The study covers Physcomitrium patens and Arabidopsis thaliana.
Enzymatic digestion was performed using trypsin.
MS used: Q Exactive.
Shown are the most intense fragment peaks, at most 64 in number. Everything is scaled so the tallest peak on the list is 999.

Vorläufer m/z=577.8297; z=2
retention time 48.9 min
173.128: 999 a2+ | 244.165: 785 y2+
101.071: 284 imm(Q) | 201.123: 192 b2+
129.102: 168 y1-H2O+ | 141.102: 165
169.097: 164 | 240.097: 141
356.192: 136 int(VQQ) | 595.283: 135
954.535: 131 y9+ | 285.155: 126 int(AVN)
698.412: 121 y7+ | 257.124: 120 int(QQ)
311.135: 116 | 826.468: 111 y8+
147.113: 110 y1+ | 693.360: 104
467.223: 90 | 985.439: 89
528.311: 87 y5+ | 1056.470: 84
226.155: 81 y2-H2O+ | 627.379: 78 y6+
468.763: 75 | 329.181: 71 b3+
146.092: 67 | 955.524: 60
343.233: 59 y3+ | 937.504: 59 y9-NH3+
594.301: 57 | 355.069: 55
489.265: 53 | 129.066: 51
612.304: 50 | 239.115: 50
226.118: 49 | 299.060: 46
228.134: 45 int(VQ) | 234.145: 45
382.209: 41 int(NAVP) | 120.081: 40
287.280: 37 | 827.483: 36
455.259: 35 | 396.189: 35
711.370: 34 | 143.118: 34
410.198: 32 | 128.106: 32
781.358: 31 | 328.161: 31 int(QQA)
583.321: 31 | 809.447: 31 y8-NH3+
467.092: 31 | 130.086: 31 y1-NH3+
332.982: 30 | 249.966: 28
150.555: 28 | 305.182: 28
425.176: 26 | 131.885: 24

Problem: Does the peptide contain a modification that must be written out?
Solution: No modification to report.

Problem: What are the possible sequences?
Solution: {"TVQQAVNAVPK": 0.99}